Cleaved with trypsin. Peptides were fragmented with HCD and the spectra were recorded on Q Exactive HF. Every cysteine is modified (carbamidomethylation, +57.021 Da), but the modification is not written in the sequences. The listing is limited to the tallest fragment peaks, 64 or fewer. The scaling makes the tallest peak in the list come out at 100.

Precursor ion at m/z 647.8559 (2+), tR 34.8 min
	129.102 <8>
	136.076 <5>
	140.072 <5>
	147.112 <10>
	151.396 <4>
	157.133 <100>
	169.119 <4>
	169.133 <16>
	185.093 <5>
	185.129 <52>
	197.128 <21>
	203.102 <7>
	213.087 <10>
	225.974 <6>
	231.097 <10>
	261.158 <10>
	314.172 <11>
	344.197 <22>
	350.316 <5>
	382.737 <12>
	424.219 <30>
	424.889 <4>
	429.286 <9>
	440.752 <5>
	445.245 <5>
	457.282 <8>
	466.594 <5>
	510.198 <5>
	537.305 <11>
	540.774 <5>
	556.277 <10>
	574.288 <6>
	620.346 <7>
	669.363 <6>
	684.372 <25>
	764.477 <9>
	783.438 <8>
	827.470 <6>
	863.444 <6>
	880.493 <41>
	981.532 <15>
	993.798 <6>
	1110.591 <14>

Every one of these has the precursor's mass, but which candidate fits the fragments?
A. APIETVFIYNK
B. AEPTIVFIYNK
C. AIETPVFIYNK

C. b and y ion matches: 6 for A, 6 for B and 12 for C.

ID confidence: 99%
Annotation: 129.102 = y(1)-H2O; 136.076 = Y immonium; 147.112 = y(1); 157.133 = a(2); 169.133 = internal PV-CO; 185.129 = b(2); 197.128 = internal PV; 203.102 = internal ET-CO; 213.087 = internal ET-H2O; 231.097 = internal ET; 261.158 = y(2); 314.172 = b(3); 344.197 = internal PVF; 424.219 = y(3); 440.752 = y(7)^2; 445.245 = internal TPVF; 457.282 = internal PVFI; 537.305 = y(4); 620.346 = internal PVFIY; 684.372 = y(5); 783.438 = y(6); 880.493 = y(7); 981.532 = y(8); 1110.591 = y(9)